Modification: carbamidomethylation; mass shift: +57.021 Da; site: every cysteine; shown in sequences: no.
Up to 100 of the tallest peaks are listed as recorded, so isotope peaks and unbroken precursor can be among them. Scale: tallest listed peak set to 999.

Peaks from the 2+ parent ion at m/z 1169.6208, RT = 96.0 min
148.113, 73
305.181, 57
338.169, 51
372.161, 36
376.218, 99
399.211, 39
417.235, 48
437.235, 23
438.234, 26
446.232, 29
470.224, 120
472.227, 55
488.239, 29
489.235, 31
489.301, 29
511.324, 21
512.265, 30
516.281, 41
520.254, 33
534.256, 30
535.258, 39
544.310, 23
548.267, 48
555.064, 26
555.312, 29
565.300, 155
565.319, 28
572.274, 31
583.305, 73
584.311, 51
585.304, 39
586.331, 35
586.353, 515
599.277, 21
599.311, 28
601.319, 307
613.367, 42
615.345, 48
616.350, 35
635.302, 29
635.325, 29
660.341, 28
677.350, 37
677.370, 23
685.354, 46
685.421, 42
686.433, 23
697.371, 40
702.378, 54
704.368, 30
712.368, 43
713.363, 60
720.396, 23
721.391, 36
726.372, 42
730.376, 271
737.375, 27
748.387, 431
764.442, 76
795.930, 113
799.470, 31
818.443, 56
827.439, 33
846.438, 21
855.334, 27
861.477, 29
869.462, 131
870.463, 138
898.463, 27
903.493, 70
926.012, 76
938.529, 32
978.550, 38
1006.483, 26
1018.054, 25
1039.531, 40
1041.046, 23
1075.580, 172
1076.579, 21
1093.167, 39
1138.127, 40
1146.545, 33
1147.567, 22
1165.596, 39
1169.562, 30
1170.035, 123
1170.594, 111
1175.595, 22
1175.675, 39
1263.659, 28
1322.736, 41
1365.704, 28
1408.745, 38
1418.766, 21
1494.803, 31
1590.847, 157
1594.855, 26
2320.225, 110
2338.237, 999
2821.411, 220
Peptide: ADTLSLFPATFVTAAM[+15.9949]VPLATGK, high, 90%
Theoretical neutral mass: 2337.2290 Da | Mass error: -0.8 ppm | Share of listed intensity explained: 54% | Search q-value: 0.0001
Fragment matches: 305.18 -> y3 | 376.22 -> y4 | 470.22 -> b5-H2O | 488.24 -> b5 | 489.30 -> y5 | 516.28 -> int PATFV | 583.31 -> b6-H2O | 584.31 -> b6-H2O isotope | 586.35 -> y6 | 601.32 -> b6 | 685.42 -> y7 | 720.40 -> a7 | 730.38 -> b7-H2O | 748.39 -> b7 | 795.93 -> y16++ | 869.46 -> y17++ | 898.46 -> b9-H2O | 903.49 -> y9 | 926.01 -> y18++ | 1075.58 -> y11 | 1076.58 -> y11 isotope | 1263.66 -> b12 | 1590.85 -> y16 | 2338.24 -> precursor

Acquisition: Proteolysis was carried out with trypsin. Acquisition was done on timsTOF Pro.